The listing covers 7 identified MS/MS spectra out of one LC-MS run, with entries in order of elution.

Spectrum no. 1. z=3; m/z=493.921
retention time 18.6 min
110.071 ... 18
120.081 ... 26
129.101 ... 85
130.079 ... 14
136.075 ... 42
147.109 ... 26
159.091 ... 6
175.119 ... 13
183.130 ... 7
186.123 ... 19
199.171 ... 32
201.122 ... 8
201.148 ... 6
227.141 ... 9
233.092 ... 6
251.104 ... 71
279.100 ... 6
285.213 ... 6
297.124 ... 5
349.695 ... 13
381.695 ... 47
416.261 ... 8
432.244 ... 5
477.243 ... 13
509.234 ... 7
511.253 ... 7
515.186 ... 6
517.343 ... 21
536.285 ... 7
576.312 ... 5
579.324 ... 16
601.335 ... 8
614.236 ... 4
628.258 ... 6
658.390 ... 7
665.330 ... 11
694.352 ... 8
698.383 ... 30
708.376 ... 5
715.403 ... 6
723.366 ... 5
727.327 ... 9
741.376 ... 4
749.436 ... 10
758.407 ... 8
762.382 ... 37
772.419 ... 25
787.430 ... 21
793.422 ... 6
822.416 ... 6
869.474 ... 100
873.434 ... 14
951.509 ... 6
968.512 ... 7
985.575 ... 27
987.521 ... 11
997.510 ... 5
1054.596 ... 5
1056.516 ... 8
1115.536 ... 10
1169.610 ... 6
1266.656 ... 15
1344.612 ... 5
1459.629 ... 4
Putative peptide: DYFGKPPQADLTK - good
Chemical formula: C68H102N16O21; Share of listed intensity explained: 29%; Neutral mass: 1478.741 Da
Assigned peaks:
110.071 ... 18 "?"
120.081 ... 26 "immonium F"
129.101 ... 85 "?"
130.079 ... 14 "?"
136.075 ... 42 "immonium Y"
147.109 ... 26 "?"
159.091 ... 6 "?"
175.119 ... 13 "?"
183.130 ... 7 "?"
186.123 ... 19 "?"
199.171 ... 32 "?"
201.122 ... 8 "?"
201.148 ... 6 "?"
227.141 ... 9 "?"
233.092 ... 6 "?"
251.104 ... 71 "a(2)"
279.100 ... 6 "b(2)"
285.213 ... 6 "?"
297.124 ... 5 "?"
349.695 ... 13 "?"
381.695 ... 47 "?"
416.261 ... 8 "?"
432.244 ... 5 "?"
477.243 ... 13 "?"
509.234 ... 7 "internal PPQAD"
511.253 ... 7 "?"
515.186 ... 6 "?"
517.343 ... 21 "?"
536.285 ... 7 "?"
576.312 ... 5 "?"
579.324 ... 16 "?"
601.335 ... 8 "y(11)^2"
614.236 ... 4 "?"
628.258 ... 6 "?"
658.390 ... 7 "?"
665.330 ... 11 "?"
694.352 ... 8 "?"
698.383 ... 30 "?"
708.376 ... 5 "?"
715.403 ... 6 "?"
723.366 ... 5 "?"
727.327 ... 9 "?"
741.376 ... 4 "?"
749.436 ... 10 "?"
758.407 ... 8 "?"
762.382 ... 37 "?"
772.419 ... 25 "y(7)"
787.430 ... 21 "?"
793.422 ... 6 "?"
822.416 ... 6 "?"
869.474 ... 100 "y(8)"
873.434 ... 14 "?"
951.509 ... 6 "?"
968.512 ... 7 "?"
985.575 ... 27 "?"
987.521 ... 11 "?"
997.510 ... 5 "?"
1054.596 ... 5 "y(10)"
1056.516 ... 8 "?"
1115.536 ... 10 "?"
1169.610 ... 6 "?"
1266.656 ... 15 "?"
1344.612 ... 5 "?"
1459.629 ... 4 "?"

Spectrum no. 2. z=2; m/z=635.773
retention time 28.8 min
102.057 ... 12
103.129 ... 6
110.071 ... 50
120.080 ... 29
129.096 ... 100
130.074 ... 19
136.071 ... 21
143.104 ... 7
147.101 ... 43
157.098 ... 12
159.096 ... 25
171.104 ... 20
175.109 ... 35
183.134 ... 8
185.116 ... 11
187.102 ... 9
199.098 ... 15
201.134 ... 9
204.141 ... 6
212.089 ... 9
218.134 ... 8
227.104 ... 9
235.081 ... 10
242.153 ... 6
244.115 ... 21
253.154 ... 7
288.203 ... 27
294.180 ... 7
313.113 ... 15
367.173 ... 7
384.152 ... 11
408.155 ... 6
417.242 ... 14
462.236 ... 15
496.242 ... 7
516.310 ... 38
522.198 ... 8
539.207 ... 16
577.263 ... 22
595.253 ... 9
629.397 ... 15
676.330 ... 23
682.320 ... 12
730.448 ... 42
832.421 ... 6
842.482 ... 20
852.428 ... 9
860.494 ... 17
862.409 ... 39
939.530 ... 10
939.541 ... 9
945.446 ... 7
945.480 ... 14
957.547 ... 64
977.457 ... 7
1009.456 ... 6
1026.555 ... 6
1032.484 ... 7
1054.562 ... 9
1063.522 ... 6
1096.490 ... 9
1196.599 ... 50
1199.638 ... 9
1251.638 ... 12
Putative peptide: SSSM[Oxidation]WVDWEK - good
Chemical formula: C56H79N13O19S; Share of listed intensity explained: 13%; Neutral mass: 1269.531 Da
Assigned peaks:
102.057 ... 12 "immonium E"
103.129 ... 6 "?"
110.071 ... 50 "?"
120.080 ... 29 "?"
129.096 ... 100 "?"
130.074 ... 19 "?"
136.071 ... 21 "?"
143.104 ... 7 "?"
147.101 ... 43 "?"
157.098 ... 12 "?"
159.096 ... 25 "?"
171.104 ... 20 "?"
175.109 ... 35 "?"
183.134 ... 8 "?"
185.116 ... 11 "?"
187.102 ... 9 "?"
199.098 ... 15 "?"
201.134 ... 9 "?"
204.141 ... 6 "?"
212.089 ... 9 "?"
218.134 ... 8 "?"
227.104 ... 9 "?"
235.081 ... 10 "?"
242.153 ... 6 "?"
244.115 ... 21 "?"
253.154 ... 7 "?"
288.203 ... 27 "?"
294.180 ... 7 "?"
313.113 ... 15 "?"
367.173 ... 7 "?"
384.152 ... 11 "?"
408.155 ... 6 "?"
417.242 ... 14 "?"
462.236 ... 15 "y(3)"
496.242 ... 7 "?"
516.310 ... 38 "?"
522.198 ... 8 "?"
539.207 ... 16 "?"
577.263 ... 22 "y(4)"
595.253 ... 9 "?"
629.397 ... 15 "?"
676.330 ... 23 "y(5)"
682.320 ... 12 "?"
730.448 ... 42 "?"
832.421 ... 6 "?"
842.482 ... 20 "?"
852.428 ... 9 "?"
860.494 ... 17 "?"
862.409 ... 39 "y(6)"
939.530 ... 10 "?"
939.541 ... 9 "?"
945.446 ... 7 "y(7)-64"
945.480 ... 14 "?"
957.547 ... 64 "?"
977.457 ... 7 "?"
1009.456 ... 6 "y(7)"
1026.555 ... 6 "?"
1032.484 ... 7 "y(8)-64"
1054.562 ... 9 "?"
1063.522 ... 6 "?"
1096.490 ... 9 "y(8)"
1196.599 ... 50 "?"
1199.638 ... 9 "?"
1251.638 ... 12 "?"

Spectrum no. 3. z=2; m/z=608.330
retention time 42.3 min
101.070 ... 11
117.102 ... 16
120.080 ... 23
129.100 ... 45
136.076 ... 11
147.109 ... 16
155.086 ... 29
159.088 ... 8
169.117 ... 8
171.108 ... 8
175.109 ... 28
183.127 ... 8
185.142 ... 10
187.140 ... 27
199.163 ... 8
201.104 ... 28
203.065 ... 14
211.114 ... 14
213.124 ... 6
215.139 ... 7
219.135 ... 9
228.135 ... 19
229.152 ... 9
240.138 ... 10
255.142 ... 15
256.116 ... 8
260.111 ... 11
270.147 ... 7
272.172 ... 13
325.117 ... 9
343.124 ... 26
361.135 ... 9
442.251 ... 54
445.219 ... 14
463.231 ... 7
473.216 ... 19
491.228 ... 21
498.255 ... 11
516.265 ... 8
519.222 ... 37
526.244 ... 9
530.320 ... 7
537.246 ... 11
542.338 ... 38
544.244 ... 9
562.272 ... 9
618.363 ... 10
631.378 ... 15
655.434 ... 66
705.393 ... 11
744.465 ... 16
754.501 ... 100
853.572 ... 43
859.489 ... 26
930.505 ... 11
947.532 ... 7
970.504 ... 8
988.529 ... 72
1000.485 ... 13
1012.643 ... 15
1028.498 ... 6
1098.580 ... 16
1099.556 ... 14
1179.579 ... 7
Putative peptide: VQEDLTELIR - firm
Chemical formula: C52H90N14O19; Share of listed intensity explained: 17%; Neutral mass: 1214.645 Da
Assigned peaks:
101.070 ... 11 "immonium Q"
117.102 ... 16 "?"
120.080 ... 23 "?"
129.100 ... 45 "?"
136.076 ... 11 "?"
147.109 ... 16 "?"
155.086 ... 29 "?"
159.088 ... 8 "?"
169.117 ... 8 "?"
171.108 ... 8 "?"
175.109 ... 28 "?"
183.127 ... 8 "?"
185.142 ... 10 "?"
187.140 ... 27 "?"
199.163 ... 8 "?"
201.104 ... 28 "?"
203.065 ... 14 "?"
211.114 ... 14 "?"
213.124 ... 6 "?"
215.139 ... 7 "?"
219.135 ... 9 "?"
228.135 ... 19 "b(2)"
229.152 ... 9 "?"
240.138 ... 10 "?"
255.142 ... 15 "?"
256.116 ... 8 "?"
260.111 ... 11 "?"
270.147 ... 7 "?"
272.172 ... 13 "?"
325.117 ... 9 "?"
343.124 ... 26 "?"
361.135 ... 9 "?"
442.251 ... 54 "?"
445.219 ... 14 "?"
463.231 ... 7 "?"
473.216 ... 19 "?"
491.228 ... 21 "?"
498.255 ... 11 "?"
516.265 ... 8 "?"
519.222 ... 37 "?"
526.244 ... 9 "?"
530.320 ... 7 "y(4)"
537.246 ... 11 "?"
542.338 ... 38 "?"
544.244 ... 9 "?"
562.272 ... 9 "?"
618.363 ... 10 "?"
631.378 ... 15 "y(5)"
655.434 ... 66 "?"
705.393 ... 11 "?"
744.465 ... 16 "y(6)"
754.501 ... 100 "?"
853.572 ... 43 "?"
859.489 ... 26 "y(7)"
930.505 ... 11 "?"
947.532 ... 7 "?"
970.504 ... 8 "y(8)-18"
988.529 ... 72 "y(8)"
1000.485 ... 13 "?"
1012.643 ... 15 "?"
1028.498 ... 6 "?"
1098.580 ... 16 "y(9)-18"
1099.556 ... 14 "y(9)-17"
1179.579 ... 7 "?"

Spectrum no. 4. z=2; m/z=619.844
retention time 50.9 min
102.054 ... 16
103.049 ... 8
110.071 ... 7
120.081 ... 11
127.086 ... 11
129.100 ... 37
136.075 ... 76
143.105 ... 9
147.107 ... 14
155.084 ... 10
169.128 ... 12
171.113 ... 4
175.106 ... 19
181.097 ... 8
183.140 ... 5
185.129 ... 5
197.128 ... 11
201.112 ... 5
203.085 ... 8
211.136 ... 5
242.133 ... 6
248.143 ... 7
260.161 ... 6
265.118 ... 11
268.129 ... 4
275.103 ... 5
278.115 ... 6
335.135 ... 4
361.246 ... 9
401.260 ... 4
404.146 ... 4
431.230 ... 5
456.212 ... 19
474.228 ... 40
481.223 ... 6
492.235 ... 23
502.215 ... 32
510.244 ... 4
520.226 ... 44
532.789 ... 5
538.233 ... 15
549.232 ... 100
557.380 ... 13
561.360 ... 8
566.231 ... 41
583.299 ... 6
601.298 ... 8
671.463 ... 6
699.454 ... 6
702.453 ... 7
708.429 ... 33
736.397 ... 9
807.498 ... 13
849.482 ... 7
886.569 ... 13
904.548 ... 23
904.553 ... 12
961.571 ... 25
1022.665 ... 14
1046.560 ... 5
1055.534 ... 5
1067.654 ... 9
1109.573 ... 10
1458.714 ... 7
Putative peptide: GGYGPVFSITLK - firm
Chemical formula: C59H91N13O16; Share of listed intensity explained: 23%; Neutral mass: 1237.673 Da
Assigned peaks:
102.054 ... 16 "?"
103.049 ... 8 "?"
110.071 ... 7 "?"
120.081 ... 11 "immonium F"
127.086 ... 11 "?"
129.100 ... 37 "?"
136.075 ... 76 "immonium Y"
143.105 ... 9 "?"
147.107 ... 14 "?"
155.084 ... 10 "?"
169.128 ... 12 "?"
171.113 ... 4 "?"
175.106 ... 19 "?"
181.097 ... 8 "?"
183.140 ... 5 "?"
185.129 ... 5 "?"
197.128 ... 11 "?"
201.112 ... 5 "?"
203.085 ... 8 "?"
211.136 ... 5 "?"
242.133 ... 6 "?"
248.143 ... 7 "?"
260.161 ... 6 "?"
265.118 ... 11 "?"
268.129 ... 4 "?"
275.103 ... 5 "?"
278.115 ... 6 "b(3)"
335.135 ... 4 "b(4)"
361.246 ... 9 "y(3)"
401.260 ... 4 "?"
404.146 ... 4 "?"
431.230 ... 5 "internal PVFS"
456.212 ... 19 "?"
474.228 ... 40 "?"
481.223 ... 6 "?"
492.235 ... 23 "?"
502.215 ... 32 "?"
510.244 ... 4 "?"
520.226 ... 44 "?"
532.789 ... 5 "?"
538.233 ... 15 "?"
549.232 ... 100 "?"
557.380 ... 13 "?"
561.360 ... 8 "y(5)"
566.231 ... 41 "?"
583.299 ... 6 "?"
601.298 ... 8 "?"
671.463 ... 6 "?"
699.454 ... 6 "?"
702.453 ... 7 "?"
708.429 ... 33 "y(6)"
736.397 ... 9 "?"
807.498 ... 13 "y(7)"
849.482 ... 7 "?"
886.569 ... 13 "?"
904.548 ... 23 "y(8)"
904.553 ... 12 "?"
961.571 ... 25 "y(9)"
1022.665 ... 14 "?"
1046.560 ... 5 "?"
1055.534 ... 5 "?"
1067.654 ... 9 "?"
1109.573 ... 10 "?"
1458.714 ... 7 "?"

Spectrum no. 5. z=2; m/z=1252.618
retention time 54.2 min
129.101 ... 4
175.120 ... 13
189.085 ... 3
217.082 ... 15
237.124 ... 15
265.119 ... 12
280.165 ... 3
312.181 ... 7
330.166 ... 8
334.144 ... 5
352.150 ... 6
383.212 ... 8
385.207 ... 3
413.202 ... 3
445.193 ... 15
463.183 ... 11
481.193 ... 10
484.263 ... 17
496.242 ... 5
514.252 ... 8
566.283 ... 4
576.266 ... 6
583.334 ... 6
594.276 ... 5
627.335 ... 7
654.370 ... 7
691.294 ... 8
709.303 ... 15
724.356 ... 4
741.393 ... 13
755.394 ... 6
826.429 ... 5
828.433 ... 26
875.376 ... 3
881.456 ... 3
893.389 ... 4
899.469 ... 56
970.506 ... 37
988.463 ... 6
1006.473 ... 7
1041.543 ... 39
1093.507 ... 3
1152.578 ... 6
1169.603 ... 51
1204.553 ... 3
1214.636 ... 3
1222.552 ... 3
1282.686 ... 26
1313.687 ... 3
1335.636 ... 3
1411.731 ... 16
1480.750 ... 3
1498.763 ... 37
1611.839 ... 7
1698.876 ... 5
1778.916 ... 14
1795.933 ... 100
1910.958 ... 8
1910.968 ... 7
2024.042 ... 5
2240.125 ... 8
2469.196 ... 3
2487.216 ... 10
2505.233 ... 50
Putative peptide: TYSELDPSLSEIQAAASSAVTAHR - firm
Chemical formula: C106H170N30O40; Share of listed intensity explained: 84%; Neutral mass: 2503.221 Da
Assigned peaks:
129.101 ... 4 "?"
175.120 ... 13 "y(1)"
189.085 ... 3 "?"
217.082 ... 15 "internal SE"
237.124 ... 15 "a(2)"
265.119 ... 12 "b(2)"
280.165 ... 3 "?"
312.181 ... 7 "y(2)"
330.166 ... 8 "internal SEL"
334.144 ... 5 "?"
352.150 ... 6 "b(3)"
383.212 ... 8 "y(3)"
385.207 ... 3 "internal PSLS"
413.202 ... 3 "internal LDPS"
445.193 ... 15 "internal SELD"
463.183 ... 11 "b(4)-18"
481.193 ... 10 "b(4)"
484.263 ... 17 "y(4)"
496.242 ... 5 "?"
514.252 ... 8 "internal PSLSE"
566.283 ... 4 "a(5)"
576.266 ... 6 "b(5)-18"
583.334 ... 6 "y(5)"
594.276 ... 5 "b(5)"
627.335 ... 7 "internal PSLSEI"
654.370 ... 7 "y(6)"
691.294 ... 8 "b(6)-18"
709.303 ... 15 "b(6)"
724.356 ... 4 "?"
741.393 ... 13 "?"
755.394 ... 6 "?"
826.429 ... 5 "?"
828.433 ... 26 "y(8)"
875.376 ... 3 "b(8)-18"
881.456 ... 3 "y(9)-18"
893.389 ... 4 "b(8)"
899.469 ... 56 "y(9)"
970.506 ... 37 "y(10)"
988.463 ... 6 "b(9)-18"
1006.473 ... 7 "b(9)"
1041.543 ... 39 "y(11)"
1093.507 ... 3 "b(10)"
1152.578 ... 6 "y(12)-17"
1169.603 ... 51 "y(12)"
1204.553 ... 3 "?"
1214.636 ... 3 "?"
1222.552 ... 3 "b(11)"
1282.686 ... 26 "y(13)"
1313.687 ... 3 "?"
1335.636 ... 3 "b(12)"
1411.731 ... 16 "y(14)"
1480.750 ... 3 "y(15)-18"
1498.763 ... 37 "y(15)"
1611.839 ... 7 "y(16)"
1698.876 ... 5 "y(17)"
1778.916 ... 14 "y(18)-17"
1795.933 ... 100 "y(18)"
1910.958 ... 8 "y(19)"
1910.968 ... 7 "?"
2024.042 ... 5 "y(20)"
2240.125 ... 8 "y(22)"
2469.196 ... 3 "?"
2487.216 ... 10 "?"
2505.233 ... 50 "?"

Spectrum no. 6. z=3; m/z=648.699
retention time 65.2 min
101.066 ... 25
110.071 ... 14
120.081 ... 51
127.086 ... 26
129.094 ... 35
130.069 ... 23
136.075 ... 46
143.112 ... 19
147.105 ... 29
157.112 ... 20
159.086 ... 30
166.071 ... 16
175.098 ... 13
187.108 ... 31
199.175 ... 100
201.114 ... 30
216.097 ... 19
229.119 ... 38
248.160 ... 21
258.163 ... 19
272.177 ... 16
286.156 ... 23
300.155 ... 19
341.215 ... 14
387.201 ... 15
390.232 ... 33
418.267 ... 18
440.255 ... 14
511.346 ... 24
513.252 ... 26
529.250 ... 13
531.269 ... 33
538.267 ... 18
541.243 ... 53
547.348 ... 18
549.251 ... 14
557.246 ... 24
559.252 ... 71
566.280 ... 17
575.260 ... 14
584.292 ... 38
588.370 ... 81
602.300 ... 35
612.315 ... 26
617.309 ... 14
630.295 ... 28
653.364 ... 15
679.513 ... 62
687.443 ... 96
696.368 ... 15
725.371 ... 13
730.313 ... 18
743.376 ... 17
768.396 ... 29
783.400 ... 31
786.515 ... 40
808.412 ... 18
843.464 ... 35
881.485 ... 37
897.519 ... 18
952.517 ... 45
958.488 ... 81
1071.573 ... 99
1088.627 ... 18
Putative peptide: VWTLGEGLSSQVVGLAVTK - firm
Chemical formula: C88H146N22O27; Share of listed intensity explained: 18%; Neutral mass: 1943.075 Da
Assigned peaks:
101.066 ... 25 "?"
110.071 ... 14 "?"
120.081 ... 51 "?"
127.086 ... 26 "?"
129.094 ... 35 "?"
130.069 ... 23 "?"
136.075 ... 46 "?"
143.112 ... 19 "?"
147.105 ... 29 "?"
157.112 ... 20 "?"
159.086 ... 30 "?"
166.071 ... 16 "?"
175.098 ... 13 "?"
187.108 ... 31 "?"
199.175 ... 100 "?"
201.114 ... 30 "?"
216.097 ... 19 "?"
229.119 ... 38 "?"
248.160 ... 21 "y(2)"
258.163 ... 19 "a(2)"
272.177 ... 16 "?"
286.156 ... 23 "b(2)"
300.155 ... 19 "?"
341.215 ... 14 "?"
387.201 ... 15 "b(3)"
390.232 ... 33 "?"
418.267 ... 18 "y(4)"
440.255 ... 14 "?"
511.346 ... 24 "?"
513.252 ... 26 "?"
529.250 ... 13 "?"
531.269 ... 33 "?"
538.267 ... 18 "?"
541.243 ... 53 "?"
547.348 ... 18 "?"
549.251 ... 14 "?"
557.246 ... 24 "?"
559.252 ... 71 "?"
566.280 ... 17 "?"
575.260 ... 14 "?"
584.292 ... 38 "?"
588.370 ... 81 "y(6)"
602.300 ... 35 "?"
612.315 ... 26 "?"
617.309 ... 14 "?"
630.295 ... 28 "?"
653.364 ... 15 "?"
679.513 ... 62 "?"
687.443 ... 96 "y(7)"
696.368 ... 15 "?"
725.371 ... 13 "b(7)-18"
730.313 ... 18 "?"
743.376 ... 17 "b(7)"
768.396 ... 29 "?"
783.400 ... 31 "?"
786.515 ... 40 "y(8)"
808.412 ... 18 "?"
843.464 ... 35 "?"
881.485 ... 37 "?"
897.519 ... 18 "?"
952.517 ... 45 "?"
958.488 ... 81 "?"
1071.573 ... 99 "?"
1088.627 ... 18 "y(11)"

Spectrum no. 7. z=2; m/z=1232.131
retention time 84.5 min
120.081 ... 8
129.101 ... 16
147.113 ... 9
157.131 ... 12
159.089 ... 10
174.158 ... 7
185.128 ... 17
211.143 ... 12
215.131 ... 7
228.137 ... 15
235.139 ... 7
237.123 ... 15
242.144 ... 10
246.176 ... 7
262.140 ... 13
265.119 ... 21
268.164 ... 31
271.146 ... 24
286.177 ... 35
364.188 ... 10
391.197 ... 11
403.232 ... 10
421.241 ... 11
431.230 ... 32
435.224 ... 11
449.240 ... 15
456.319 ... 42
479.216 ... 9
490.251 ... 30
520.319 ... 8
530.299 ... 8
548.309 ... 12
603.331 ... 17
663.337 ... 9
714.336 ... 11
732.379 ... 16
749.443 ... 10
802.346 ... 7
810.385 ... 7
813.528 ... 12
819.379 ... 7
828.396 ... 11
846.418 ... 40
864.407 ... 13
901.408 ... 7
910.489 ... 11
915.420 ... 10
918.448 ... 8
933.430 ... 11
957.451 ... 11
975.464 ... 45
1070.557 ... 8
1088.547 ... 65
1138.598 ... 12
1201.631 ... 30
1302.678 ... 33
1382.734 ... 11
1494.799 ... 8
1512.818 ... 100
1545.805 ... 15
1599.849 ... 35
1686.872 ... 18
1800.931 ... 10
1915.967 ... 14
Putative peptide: LNYWQNVYGFDYSPFIPLVK - good
Chemical formula: C122H167N25O30; Share of listed intensity explained: 17%; Neutral mass: 2462.247 Da
Assigned peaks:
120.081 ... 8 "immonium F"
129.101 ... 16 "y(1)-18"
147.113 ... 9 "y(1)"
157.131 ... 12 "?"
159.089 ... 10 "immonium W"
174.158 ... 7 "?"
185.128 ... 17 "?"
211.143 ... 12 "?"
215.131 ... 7 "?"
228.137 ... 15 "b(2)"
235.139 ... 7 "?"
237.123 ... 15 "?"
242.144 ... 10 "?"
246.176 ... 7 "y(2)"
262.140 ... 13 "?"
265.119 ... 21 "?"
268.164 ... 31 "?"
271.146 ... 24 "?"
286.177 ... 35 "?"
364.188 ... 10 "?"
391.197 ... 11 "b(3)"
403.232 ... 10 "?"
421.241 ... 11 "?"
431.230 ... 32 "?"
435.224 ... 11 "?"
449.240 ... 15 "?"
456.319 ... 42 "y(4)"
479.216 ... 9 "?"
490.251 ... 30 "?"
520.319 ... 8 "?"
530.299 ... 8 "?"
548.309 ... 12 "?"
603.331 ... 17 "?"
663.337 ... 9 "?"
714.336 ... 11 "?"
732.379 ... 16 "?"
749.443 ... 10 "?"
802.346 ... 7 "b(6)-17"
810.385 ... 7 "?"
813.528 ... 12 "y(7)"
819.379 ... 7 "b(6)"
828.396 ... 11 "?"
846.418 ... 40 "?"
864.407 ... 13 "?"
901.408 ... 7 "b(7)-17"
910.489 ... 11 "?"
915.420 ... 10 "?"
918.448 ... 8 "b(7)"
933.430 ... 11 "?"
957.451 ... 11 "?"
975.464 ... 45 "?"
1070.557 ... 8 "?"
1088.547 ... 65 "?"
1138.598 ... 12 "?"
1201.631 ... 30 "?"
1302.678 ... 33 "?"
1382.734 ... 11 "y(12)"
1494.799 ... 8 "?"
1512.818 ... 100 "?"
1545.805 ... 15 "y(13)"
1599.849 ... 35 "?"
1686.872 ... 18 "?"
1800.931 ... 10 "?"
1915.967 ... 14 "?"

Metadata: The protease here was trypsin.